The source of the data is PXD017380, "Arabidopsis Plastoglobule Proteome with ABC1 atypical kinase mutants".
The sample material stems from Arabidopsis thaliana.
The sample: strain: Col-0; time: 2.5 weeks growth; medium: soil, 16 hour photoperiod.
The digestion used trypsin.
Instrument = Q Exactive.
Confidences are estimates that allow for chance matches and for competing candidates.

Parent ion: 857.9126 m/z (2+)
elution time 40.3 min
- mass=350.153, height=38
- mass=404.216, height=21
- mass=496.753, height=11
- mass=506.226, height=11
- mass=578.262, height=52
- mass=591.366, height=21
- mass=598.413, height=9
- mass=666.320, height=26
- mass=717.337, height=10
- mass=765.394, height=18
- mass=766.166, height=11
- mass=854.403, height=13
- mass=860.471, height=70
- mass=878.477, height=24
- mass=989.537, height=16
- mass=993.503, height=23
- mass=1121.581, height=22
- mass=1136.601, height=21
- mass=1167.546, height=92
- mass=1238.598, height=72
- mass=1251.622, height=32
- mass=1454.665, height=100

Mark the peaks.
666.320 [y6]; 765.394 [y7 +V]; 878.477 [y8 +L]; 993.503 [y9 +D]; 1167.546 [y10 +C[Propionamide]]; 1238.598 [y11 +A]; 1454.665 [y13 +SE]; 860.471 [y8-H2O]

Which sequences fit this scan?
  FLSEAC[Propionamide]DLVFDAASR 90%

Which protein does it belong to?
Small ribosomal subunit protein uS2c (rps2, P56797), residues 53 to 67.